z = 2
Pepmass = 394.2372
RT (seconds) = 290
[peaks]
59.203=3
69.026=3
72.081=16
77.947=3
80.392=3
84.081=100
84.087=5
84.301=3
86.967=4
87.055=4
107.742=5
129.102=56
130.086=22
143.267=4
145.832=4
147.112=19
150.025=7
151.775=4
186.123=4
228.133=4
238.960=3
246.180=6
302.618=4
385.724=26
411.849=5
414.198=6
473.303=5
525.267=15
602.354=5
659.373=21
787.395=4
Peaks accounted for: 84.081 imm. K-NH3, 129.102 y1-H2O, 385.724 prec-NH3++, 130.086 y1-NH3, 659.373 y6, 147.112 y1, 72.081 imm. V, 525.267 b5-NH3, 246.180 y2, 414.198 int(GELN), 602.354 y5, 473.303 y4, 186.123 b2, 87.055 imm. N
Plausible peptides: {"KGELNVK": 0.99}
PTMs: none
Molecular formula: C34H62N10O11
Calculated monoisotopic mass: 786.4600 Da
Share of listed intensity explained: 82%
Bond coverage: 5 of 6
Species: Aspergillus brasiliensis

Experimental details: The specimen is from Aspergillus brasiliensis CBS 101740. Sample conditions: strain: CBS 101740; material: conidia; treatment: untreated control; dose: 0 J/cm2. The proteins underwent trypsin digestion. The instrument was Q Exactive HF.